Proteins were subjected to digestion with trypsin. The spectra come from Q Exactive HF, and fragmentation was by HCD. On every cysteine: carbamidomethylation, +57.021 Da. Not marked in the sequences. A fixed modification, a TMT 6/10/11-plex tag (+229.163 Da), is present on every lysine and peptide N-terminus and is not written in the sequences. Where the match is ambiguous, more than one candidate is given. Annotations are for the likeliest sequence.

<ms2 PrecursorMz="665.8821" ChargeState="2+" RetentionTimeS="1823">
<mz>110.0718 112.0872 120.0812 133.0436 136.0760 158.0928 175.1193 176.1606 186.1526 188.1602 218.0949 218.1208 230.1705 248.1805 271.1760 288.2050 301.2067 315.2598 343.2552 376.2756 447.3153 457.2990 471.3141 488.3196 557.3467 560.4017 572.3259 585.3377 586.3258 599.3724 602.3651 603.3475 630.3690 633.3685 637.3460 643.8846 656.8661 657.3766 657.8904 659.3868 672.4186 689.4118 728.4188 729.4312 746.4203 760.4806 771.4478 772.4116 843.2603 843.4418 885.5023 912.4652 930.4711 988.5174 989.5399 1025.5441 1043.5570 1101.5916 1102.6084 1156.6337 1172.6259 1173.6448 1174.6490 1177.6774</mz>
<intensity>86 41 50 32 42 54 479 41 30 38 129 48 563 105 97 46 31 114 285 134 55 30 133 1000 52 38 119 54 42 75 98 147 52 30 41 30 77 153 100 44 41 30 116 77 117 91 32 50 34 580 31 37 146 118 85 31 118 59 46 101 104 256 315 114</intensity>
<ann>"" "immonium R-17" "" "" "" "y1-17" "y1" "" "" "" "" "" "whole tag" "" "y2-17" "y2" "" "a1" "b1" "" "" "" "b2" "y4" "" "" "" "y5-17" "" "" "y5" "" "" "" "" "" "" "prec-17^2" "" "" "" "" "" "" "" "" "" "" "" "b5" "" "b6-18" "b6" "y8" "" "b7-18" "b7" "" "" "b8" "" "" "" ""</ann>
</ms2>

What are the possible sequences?
LQEENSILR
ID confidence: very high, 99%

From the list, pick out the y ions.
y1, y2, y4, y5 and y8.

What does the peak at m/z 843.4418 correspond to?
m/z 843.4418 corresponds to b5, i.e. the first 5 residues (LQEEN), charge 1+.

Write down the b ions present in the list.
b1, b2, b5, b6, b7 and b8.

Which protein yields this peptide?
Ninein (Nin, A0A8I6A7B7), residues 1514 to 1522.